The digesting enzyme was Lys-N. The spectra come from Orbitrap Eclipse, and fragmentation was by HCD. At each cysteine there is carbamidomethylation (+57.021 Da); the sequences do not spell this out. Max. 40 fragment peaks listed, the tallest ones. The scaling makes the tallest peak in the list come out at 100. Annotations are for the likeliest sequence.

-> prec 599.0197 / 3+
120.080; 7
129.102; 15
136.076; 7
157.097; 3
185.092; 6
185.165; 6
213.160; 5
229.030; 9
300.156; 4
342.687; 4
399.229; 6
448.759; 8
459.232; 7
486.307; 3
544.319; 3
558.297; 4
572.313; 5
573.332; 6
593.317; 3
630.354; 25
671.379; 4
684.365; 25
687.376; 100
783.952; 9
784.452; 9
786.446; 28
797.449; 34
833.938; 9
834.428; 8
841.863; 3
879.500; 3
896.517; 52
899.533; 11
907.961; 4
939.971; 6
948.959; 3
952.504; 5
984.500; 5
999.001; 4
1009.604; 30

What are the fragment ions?
486.31 [y4]; 573.33 [y5]; 630.35 [y6]; 687.38 [y7]; 786.45 [y8]; 899.53 [y9]; 684.37 [b6]; 342.69 [b6^2+]; 797.45 [b7]; 399.23 [b7^2+]; 896.52 [b8]; 448.76 [b8^2+]; 1009.60 [b9]; 783.95 [b15^2+]; 879.50 [b8-NH3]; 129.10 [VG-CO internal]; 157.10 [VG internal]; 185.17 [IV-CO internal]; 213.16 [IV internal]; 784.45 [b15^2+ isotope]

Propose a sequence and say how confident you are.
#1 KGQIQEIVLVGGSTRIP (prob. 99%)